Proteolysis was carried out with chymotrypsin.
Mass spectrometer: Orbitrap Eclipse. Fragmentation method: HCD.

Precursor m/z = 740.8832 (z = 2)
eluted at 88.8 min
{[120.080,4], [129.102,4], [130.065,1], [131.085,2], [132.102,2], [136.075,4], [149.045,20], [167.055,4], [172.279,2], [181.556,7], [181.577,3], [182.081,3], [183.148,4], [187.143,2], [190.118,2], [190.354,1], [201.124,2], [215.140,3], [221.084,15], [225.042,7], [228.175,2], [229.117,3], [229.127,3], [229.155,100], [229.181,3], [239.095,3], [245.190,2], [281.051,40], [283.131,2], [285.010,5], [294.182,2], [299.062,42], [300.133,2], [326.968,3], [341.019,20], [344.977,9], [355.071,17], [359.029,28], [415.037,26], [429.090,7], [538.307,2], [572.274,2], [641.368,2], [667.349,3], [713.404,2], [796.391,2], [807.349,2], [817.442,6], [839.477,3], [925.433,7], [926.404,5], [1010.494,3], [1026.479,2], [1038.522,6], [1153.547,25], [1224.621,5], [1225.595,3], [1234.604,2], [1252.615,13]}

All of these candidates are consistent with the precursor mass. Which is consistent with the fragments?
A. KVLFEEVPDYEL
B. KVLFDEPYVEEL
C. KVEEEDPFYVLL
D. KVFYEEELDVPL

Which one? D, KVFYEEELDVPL.

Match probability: 99%
Labelled peaks: 120.080 imm(F), 132.102 y1, 136.075 imm(Y), 228.175 b2, 229.155 y2, 538.307 b4, 667.349 b5, 796.391 b6, 925.433 b7, 1038.522 b8, 1153.547 b9, 1224.621 a10, 1234.604 b10-18, 1252.615 b10